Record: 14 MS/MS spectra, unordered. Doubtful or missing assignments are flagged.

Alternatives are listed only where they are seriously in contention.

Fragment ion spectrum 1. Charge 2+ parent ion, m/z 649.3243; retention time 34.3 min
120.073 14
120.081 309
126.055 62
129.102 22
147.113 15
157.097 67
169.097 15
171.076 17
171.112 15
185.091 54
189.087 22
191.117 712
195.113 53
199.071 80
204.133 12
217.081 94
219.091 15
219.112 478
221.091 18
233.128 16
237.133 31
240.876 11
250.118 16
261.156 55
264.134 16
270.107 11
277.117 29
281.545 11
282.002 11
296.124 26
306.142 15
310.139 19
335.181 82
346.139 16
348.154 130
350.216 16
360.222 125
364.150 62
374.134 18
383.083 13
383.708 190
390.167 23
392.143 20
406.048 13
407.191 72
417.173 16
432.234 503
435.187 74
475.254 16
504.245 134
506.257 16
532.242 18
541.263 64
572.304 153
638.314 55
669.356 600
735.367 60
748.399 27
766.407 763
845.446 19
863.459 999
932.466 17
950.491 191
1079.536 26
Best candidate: AFESPPPPDVGGK (confident)
Modified residues: none | Measured neutral mass: 1296.634 Da
Fragment annotation: y1 at 147.113, y2 at 204.133, y3 at 261.156, y4 at 360.222, y5 at 475.254, y6 at 572.304, y7 at 669.356, y7^2 at 335.181, y8 at 766.407, y8^2 at 383.708, y9 at 863.459, y9^2 at 432.234, y10 at 950.491, y11 at 1079.536, b2 at 219.112, b3 at 348.154, b4 at 435.187, b5 at 532.242, y1-H2O at 129.102, y8-H2O at 748.399, y9-H2O at 845.446, b4-H2O at 417.173, a2 at 191.117, a4 at 407.191, a5 at 504.245, internal VG at 157.097, internal SP at 185.091, internal ES-CO at 189.087, internal PP at 195.113, internal ES-H2O at 199.071, internal ES at 217.081, internal FE at 277.117, internal PPD at 310.139, internal FES-H2O at 346.139, internal FES at 364.150, internal PPPDV at 506.257, imm F at 120.081

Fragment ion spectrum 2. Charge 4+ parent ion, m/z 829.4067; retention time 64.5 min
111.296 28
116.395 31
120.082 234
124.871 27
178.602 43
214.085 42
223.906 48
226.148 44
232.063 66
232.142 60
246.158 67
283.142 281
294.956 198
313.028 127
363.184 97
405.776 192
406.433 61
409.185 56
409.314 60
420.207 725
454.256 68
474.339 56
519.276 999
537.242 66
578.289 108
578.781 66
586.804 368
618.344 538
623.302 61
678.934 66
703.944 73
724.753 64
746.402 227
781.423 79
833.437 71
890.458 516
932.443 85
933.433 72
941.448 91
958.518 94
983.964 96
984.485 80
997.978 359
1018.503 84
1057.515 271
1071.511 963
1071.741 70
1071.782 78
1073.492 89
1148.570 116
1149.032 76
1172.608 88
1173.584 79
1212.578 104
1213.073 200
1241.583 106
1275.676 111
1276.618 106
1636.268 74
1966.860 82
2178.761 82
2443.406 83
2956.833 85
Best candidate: (ac)-PWAATERRMPGQC(cam)SVLLFPGQGSQVVGMGR (probable)
Modified residues: acetylation on the N-terminus and carbamidomethylation on C13 | Measured neutral mass: 3313.598 Da
Fragment annotation: y2 at 232.142, y3 at 363.184, y4 at 420.207, y5 at 519.276, y6 at 618.344, y7 at 746.402, y8 at 833.437, y9 at 890.458, y12^2 at 586.804, y12-NH3^2 at 578.289, b23-NH3^2 at 1276.618, internal PGQ at 283.142, imm F at 120.082

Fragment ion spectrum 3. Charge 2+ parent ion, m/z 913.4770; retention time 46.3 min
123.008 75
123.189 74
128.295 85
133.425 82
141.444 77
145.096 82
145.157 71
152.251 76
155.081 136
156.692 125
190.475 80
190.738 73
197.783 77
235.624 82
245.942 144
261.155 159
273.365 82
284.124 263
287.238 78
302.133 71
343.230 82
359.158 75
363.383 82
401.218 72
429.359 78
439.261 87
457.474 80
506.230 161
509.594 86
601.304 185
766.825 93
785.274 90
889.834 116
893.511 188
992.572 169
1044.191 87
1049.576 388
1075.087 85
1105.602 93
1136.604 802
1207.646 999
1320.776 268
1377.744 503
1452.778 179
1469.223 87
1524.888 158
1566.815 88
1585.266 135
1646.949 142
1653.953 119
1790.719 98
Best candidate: ATEFGLASGVFTRDINK (probable)
Modified residues: none | Measured neutral mass: 1824.939 Da
Fragment annotation: y2 at 261.155, y9 at 1049.576, y10 at 1136.604, y11 at 1207.646, y13 at 1377.744, b3 at 302.133, b5 at 506.230, b2-H2O at 155.081, b3-H2O at 284.124, b6-H2O at 601.304, a2 at 145.096

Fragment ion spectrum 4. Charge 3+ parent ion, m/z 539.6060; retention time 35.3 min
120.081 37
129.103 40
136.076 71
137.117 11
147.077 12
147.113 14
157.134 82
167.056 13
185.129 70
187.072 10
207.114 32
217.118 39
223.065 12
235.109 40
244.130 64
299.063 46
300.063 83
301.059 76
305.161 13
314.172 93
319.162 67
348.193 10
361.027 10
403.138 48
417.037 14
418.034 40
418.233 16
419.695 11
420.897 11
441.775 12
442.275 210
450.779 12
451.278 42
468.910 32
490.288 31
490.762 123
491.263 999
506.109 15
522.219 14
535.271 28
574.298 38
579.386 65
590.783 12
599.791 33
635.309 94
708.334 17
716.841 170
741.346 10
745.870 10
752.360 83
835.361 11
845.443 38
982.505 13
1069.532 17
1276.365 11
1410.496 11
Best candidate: IAYAESHDQALVGDK (confident)
Modified residues: none | Measured neutral mass: 1615.796 Da
Fragment annotation: y1 at 147.113, y3 at 319.162, y4 at 418.233, y8 at 845.443, y9 at 982.505, y10 at 1069.532, y10^2 at 535.271, y11^2 at 599.791, y13^2 at 716.841, y14^2 at 752.360, b2 at 185.129, b3 at 348.193, b6 at 635.309, y1-H2O at 129.103, y2-H2O at 244.130, y11-H2O^2 at 590.783, y13-NH3^2 at 708.334, a2 at 157.134, imm Y at 136.076

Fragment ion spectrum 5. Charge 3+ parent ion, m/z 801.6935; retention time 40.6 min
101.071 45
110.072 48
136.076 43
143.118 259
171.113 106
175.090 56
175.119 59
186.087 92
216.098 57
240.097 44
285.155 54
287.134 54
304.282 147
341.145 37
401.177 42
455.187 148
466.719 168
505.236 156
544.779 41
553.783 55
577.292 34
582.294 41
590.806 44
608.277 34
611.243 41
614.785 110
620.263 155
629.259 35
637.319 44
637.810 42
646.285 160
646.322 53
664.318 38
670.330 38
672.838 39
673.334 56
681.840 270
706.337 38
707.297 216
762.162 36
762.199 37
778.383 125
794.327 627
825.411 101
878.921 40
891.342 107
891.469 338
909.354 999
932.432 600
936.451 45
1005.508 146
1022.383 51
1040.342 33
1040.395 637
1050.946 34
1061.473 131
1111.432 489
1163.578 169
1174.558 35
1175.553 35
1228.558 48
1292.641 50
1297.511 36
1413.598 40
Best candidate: GINADGHLINTGQAMDSSDNSER as its M+1 isotope (probable)
Modified residues: none | Measured neutral mass: 2402.059 Da (M+1 peak)
Fragment annotation: y1 at 175.119, y4 at 505.236, y5 at 620.263, y6 at 707.297, y7 at 794.327, y8 at 909.354, y9 at 1040.395, y10 at 1111.432, b2 at 171.113, b3 at 285.155, b8 at 778.383, b9 at 891.469, b10 at 1005.508, b11^2 at 553.783, b12 at 1163.578, b12^2 at 582.294, b13^2 at 646.322, b14^2 at 681.840, y2-NH3 at 287.134, y8-H2O at 891.342, y9-H2O at 1022.383, y11-H2O^2 at 611.243, y20-NH3^2 at 1050.946, b11-H2O^2 at 544.779, b13-H2O^2 at 637.319, b13-NH3^2 at 637.810, b14-H2O^2 at 672.838, b14-NH3^2 at 673.334, a2 at 143.118, internal NA at 186.087, internal NT at 216.098, internal NTGQ at 401.177, imm Q at 101.071, imm H at 110.072

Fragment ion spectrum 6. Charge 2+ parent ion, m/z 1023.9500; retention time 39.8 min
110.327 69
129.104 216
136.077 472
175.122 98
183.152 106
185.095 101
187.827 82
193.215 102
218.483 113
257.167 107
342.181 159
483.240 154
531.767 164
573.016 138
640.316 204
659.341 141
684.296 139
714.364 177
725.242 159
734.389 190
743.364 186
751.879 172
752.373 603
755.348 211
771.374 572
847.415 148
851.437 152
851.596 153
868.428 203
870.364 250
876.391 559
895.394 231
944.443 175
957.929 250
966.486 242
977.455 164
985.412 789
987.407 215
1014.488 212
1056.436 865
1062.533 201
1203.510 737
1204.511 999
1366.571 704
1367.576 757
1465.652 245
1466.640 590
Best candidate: (ac)-PGTQGVVYFADDDNTYSR (probable)
Modified residues: acetylation on the N-terminus | Measured neutral mass: 2045.885 Da
Fragment annotation: y1 at 175.122, y5 at 640.316, y6 at 755.348, y7 at 870.364, y8 at 985.412, y9 at 1056.436, y10 at 1203.510, y11 at 1366.571, y12 at 1465.652, b10 at 1062.533, imm Y at 136.077, y10 13C at 1204.511, y11 13C at 1367.576

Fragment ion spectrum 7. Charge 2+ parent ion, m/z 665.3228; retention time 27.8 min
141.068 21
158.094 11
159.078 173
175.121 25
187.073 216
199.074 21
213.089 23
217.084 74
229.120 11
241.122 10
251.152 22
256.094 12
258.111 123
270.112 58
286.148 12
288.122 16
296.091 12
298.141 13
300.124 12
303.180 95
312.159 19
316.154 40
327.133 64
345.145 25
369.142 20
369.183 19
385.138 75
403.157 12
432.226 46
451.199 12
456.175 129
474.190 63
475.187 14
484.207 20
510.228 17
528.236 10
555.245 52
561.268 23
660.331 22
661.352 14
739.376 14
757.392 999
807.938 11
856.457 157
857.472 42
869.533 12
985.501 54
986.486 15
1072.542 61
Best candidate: DAASEVPVEEQR (confident)
Modified residues: none | Measured neutral mass: 1328.631 Da
Fragment annotation: y1 at 175.121, y2 at 303.180, y3 at 432.226, y4 at 561.268, y5 at 660.331, y6 at 757.392, y7 at 856.457, y8 at 985.501, y9 at 1072.542, b2 at 187.073, b3 at 258.111, b4 at 345.145, b5 at 474.190, y1-NH3 at 158.094, y2-NH3 at 286.148, y6-H2O at 739.376, b4-H2O at 327.133, b5-H2O at 456.175, b6-H2O at 555.245, a2 at 159.078, internal SE-H2O at 199.074, internal SE at 217.084, internal EV at 229.120, internal ASE-H2O at 270.112, internal ASE at 288.122, internal SEV-H2O at 298.141, internal SEV at 316.154

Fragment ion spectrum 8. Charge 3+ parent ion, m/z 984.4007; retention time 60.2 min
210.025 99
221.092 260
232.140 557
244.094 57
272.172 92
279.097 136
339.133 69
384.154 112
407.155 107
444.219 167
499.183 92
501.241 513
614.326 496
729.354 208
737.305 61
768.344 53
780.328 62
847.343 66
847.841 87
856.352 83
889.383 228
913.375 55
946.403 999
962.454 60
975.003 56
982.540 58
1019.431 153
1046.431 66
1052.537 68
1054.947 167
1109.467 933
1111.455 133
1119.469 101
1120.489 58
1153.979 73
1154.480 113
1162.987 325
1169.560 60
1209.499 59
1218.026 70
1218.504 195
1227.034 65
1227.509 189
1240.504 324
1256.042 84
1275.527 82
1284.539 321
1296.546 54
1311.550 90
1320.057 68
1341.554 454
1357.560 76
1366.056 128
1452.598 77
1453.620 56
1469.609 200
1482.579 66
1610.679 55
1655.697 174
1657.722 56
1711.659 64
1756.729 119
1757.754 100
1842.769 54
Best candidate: GYYN(deam)QSEAGSHTWQTMYGC(cam)DLGPDGR (likely); else GYYNQ(deam)SEAGSHTWQTMYGC(cam)DLGPDGR (unlikely)
Measured neutral mass: 2950.180 Da
Fragment annotation for the leading candidate: y2 at 232.140, y4 at 444.219, y5 at 501.241, y6 at 614.326, y7 at 729.354, y8 at 889.383, y9 at 946.403, y10 at 1109.467, y11 at 1240.504, y12 at 1341.554, y13 at 1469.609, y14 at 1655.697, y15 at 1756.729, y18^2 at 1019.431, y19^2 at 1054.947, y20^2 at 1119.469, y21^2 at 1162.987, y23^2 at 1284.539, y24^2 at 1366.056, b2 at 221.092, b3 at 384.154, b4 at 499.183, b13 at 1482.579, b15^2 at 856.352, y13-NH3 at 1452.598, y19-NH3^2 at 1046.431, y21-H2O^2 at 1153.979, y21-NH3^2 at 1154.480, y22-NH3^2 at 1218.504, y23-H2O^2 at 1275.527, y24-NH3^2 at 1357.560, b15-H2O^2 at 847.343, b15-NH3^2 at 847.841, internal N(deam)Q at 244.094, internal YN(deam) at 279.097, internal YN(deam)Q at 407.155

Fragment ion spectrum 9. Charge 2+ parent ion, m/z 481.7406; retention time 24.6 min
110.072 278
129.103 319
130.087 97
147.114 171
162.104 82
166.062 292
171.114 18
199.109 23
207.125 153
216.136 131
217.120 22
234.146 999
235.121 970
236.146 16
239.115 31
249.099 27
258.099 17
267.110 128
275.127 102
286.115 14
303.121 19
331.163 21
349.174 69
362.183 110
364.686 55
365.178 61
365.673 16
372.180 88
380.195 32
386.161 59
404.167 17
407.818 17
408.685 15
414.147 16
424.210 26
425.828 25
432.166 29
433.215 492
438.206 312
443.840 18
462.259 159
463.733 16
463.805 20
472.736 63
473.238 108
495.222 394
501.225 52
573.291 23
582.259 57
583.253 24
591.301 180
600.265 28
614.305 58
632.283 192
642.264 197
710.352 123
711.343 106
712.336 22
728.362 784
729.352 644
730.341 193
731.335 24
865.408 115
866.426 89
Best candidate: PHHELDSK (confident)
Modified residues: none | Measured neutral mass: 961.467 Da
Fragment annotation: y1 at 147.114, y2 at 234.146, y3 at 349.174, y4 at 462.259, y5 at 591.301, y6 at 728.362, y6^2 at 364.686, y7^2 at 433.215, b2 at 235.121, b3 at 372.180, b4 at 501.225, b5 at 614.305, b7^2 at 408.685, y1-H2O at 129.103, y1-NH3 at 130.087, y2-H2O at 216.136, y2-NH3 at 217.120, y3-H2O at 331.163, y5-H2O at 573.291, y6-H2O at 710.352, y6-NH3 at 711.343, y7-H2O^2 at 424.210, a2 at 207.125, precursor-H2O^2 at 472.736, internal HE-CO at 239.115, internal HE-H2O at 249.099, internal HE at 267.110, internal HH at 275.127, internal HEL-H2O at 362.183, internal HEL at 380.195, internal HHE-H2O at 386.161, internal HHE at 404.167, internal HELD at 495.222, imm H at 110.072

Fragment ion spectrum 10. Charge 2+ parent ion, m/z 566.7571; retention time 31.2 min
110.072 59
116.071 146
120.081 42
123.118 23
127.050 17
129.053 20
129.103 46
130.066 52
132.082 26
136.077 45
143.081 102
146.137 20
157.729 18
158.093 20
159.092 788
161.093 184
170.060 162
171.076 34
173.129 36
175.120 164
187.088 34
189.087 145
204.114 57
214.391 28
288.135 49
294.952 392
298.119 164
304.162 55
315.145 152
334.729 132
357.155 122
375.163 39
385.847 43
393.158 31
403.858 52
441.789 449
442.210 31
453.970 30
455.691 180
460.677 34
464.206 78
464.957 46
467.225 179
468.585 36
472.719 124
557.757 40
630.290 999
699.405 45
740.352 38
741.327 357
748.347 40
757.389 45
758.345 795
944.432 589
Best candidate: STWQYYER (confident)
Modified residues: none | Measured neutral mass: 1131.500 Da
Fragment annotation: y1 at 175.120, y2 at 304.162, y3 at 467.225, y4 at 630.290, y5 at 758.345, y6 at 944.432, y6^2 at 472.719, b2 at 189.087, b3 at 375.163, y1-NH3 at 158.093, y5-NH3 at 741.327, y6-NH3^2 at 464.206, b2-H2O at 171.076, b3-H2O at 357.155, a2 at 161.093, precursor-H2O^2 at 557.757, internal TW at 288.135, internal WQ at 315.145, imm Y at 136.077, imm W at 159.092

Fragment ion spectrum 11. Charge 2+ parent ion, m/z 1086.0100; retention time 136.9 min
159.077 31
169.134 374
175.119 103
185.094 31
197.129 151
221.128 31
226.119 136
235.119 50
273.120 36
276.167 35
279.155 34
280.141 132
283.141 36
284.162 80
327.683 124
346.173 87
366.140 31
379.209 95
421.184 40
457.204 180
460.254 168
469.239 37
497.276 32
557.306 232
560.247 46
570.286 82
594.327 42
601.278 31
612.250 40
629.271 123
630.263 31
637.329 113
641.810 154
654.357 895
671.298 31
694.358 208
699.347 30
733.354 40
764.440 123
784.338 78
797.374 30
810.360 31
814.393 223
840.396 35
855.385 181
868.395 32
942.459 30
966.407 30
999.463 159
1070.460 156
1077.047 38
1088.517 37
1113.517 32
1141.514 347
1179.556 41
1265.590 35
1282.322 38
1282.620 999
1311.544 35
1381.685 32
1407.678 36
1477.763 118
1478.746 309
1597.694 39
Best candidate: Q(deam)GYNTQPVPVSGQC(cam)PPPSTR (likely); else QGYN(deam)TQPVPVSGQC(cam)PPPSTR (unlikely); else QGYNTQ(deam)PVPVSGQC(cam)PPPSTR (unlikely)
Measured neutral mass: 2170.005 Da
Fragment annotation for the leading candidate: y1 at 175.119, y2 at 276.167, y4 at 460.254, y5 at 557.306, y6 at 654.357, y7 at 814.393, y8 at 942.459, y9 at 999.463, y12 at 1282.620, y12^2 at 641.810, y13 at 1381.685, y14 at 1478.746, y3-NH3 at 346.173, y6-NH3 at 637.329, y7-NH3 at 797.374, y12-NH3 at 1265.590, b15-NH3 at 1597.694, a2 at 159.077, internal PV-CO at 169.134, internal PS at 185.094, internal PV at 197.129, internal QP at 226.119, internal SGQ at 273.120, internal PVS at 284.162, internal PVSGQ at 469.239, internal PVSGQC(cam) at 629.271

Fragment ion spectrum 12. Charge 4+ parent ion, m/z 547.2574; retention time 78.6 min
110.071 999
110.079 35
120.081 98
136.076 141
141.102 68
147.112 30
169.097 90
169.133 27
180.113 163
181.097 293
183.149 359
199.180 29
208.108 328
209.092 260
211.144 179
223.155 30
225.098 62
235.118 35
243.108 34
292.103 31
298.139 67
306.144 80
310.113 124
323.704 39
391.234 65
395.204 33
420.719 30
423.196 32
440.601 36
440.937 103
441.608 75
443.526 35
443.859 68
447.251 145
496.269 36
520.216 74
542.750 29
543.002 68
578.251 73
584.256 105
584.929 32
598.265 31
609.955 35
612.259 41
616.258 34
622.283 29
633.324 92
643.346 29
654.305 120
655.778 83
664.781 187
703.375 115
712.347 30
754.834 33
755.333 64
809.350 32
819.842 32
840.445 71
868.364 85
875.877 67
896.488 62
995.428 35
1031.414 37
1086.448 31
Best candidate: QPPLLGDHPAEYGGPHGGYHS (probable)
Modified residues: none | Measured neutral mass: 2185.000 Da
Fragment annotation: y2 at 243.108, y5 at 520.216, y9 at 868.364, y10 at 1031.414, y12^2 at 616.258, y13^2 at 664.781, y13^3 at 443.526, y17^2 at 875.877, y17^3 at 584.256, y19^3 at 654.305, y2-H2O at 225.098, y13-H2O^2 at 655.778, b2-H2O at 208.108, b2-NH3 at 209.092, b3-NH3 at 306.144, b7-H2O at 703.375, b8-H2O at 840.445, b8-H2O^2 at 420.719, precursor-H2O^4 at 542.750, precursor-NH3^4 at 543.002, internal PA-CO at 141.102, internal PA at 169.097, internal PL-CO at 183.149, internal PL at 211.144, internal HP at 235.118, internal PAE at 298.139, internal GDH at 310.113, internal LGDH at 423.196, imm H at 110.071, imm Y at 136.076

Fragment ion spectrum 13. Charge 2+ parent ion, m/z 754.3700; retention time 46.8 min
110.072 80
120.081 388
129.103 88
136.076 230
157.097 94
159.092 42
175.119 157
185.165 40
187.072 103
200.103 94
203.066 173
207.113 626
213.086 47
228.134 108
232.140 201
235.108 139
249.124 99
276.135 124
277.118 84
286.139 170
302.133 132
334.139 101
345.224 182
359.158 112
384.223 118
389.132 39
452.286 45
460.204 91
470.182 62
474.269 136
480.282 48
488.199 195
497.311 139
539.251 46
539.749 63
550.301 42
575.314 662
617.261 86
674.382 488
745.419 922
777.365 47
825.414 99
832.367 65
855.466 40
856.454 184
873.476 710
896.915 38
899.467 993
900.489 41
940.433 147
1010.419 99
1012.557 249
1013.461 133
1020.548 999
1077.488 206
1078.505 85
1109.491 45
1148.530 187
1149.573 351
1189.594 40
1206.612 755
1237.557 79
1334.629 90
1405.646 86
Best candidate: SDVGEFQAVTELGR (confident)
Modified residues: none | Measured neutral mass: 1506.725 Da
Fragment annotation: y1 at 175.119, y2 at 232.140, y3 at 345.224, y4 at 474.269, y5 at 575.314, y6 at 674.382, y7 at 745.419, y8 at 873.476, y9 at 1020.548, y11 at 1206.612, b2 at 203.066, b3 at 302.133, b4 at 359.158, b5 at 488.199, y8-H2O at 855.466, y8-NH3 at 856.454, y11-NH3 at 1189.594, b6-H2O at 617.261, a5 at 460.204, internal VG-CO at 129.103, internal VG at 157.097, internal GE at 187.072, internal QA at 200.103, internal EF-CO at 249.124, internal FQ at 276.135, internal EF at 277.118, internal VGE at 286.139, internal GEF at 334.139, imm F at 120.081

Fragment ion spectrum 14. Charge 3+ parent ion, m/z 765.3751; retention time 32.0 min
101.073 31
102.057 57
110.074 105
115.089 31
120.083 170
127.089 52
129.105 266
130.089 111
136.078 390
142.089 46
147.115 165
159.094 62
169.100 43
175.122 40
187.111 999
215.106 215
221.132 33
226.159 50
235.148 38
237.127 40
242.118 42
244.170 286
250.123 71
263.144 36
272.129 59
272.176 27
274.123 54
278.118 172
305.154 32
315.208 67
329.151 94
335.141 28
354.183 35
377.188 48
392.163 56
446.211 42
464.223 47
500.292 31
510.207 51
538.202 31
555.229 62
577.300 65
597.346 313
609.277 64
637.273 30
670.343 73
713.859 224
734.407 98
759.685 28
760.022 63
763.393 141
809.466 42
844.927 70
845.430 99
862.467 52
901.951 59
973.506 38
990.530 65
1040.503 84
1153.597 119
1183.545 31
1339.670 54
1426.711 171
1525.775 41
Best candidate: DVGGYNYVSWYQQHPGKAPK (confident)
Modified residues: none | Measured neutral mass: 2293.103 Da
Fragment annotation: y1 at 147.115, y2 at 244.170, y3 at 315.208, y8 at 862.467, y9 at 990.530, y10 at 1153.597, y10^2 at 577.300, y11 at 1339.670, y11^2 at 670.343, y12 at 1426.711, y12^2 at 713.859, y13 at 1525.775, y13^2 at 763.393, y14^2 at 844.927, y15^2 at 901.951, y18^2 at 1040.503, b2 at 215.106, b3 at 272.129, b4 at 329.151, y1-NH3 at 130.089, y9-NH3 at 973.506, a2 at 187.111, precursor-NH3^3 at 759.685, imm H at 110.074, imm Y at 136.078, imm W at 159.094, precursor-NH3^3 13C at 760.022, y14^2 13C at 845.430

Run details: The sample analysed here came from Homo sapiens. The method of fragmentation was HCD.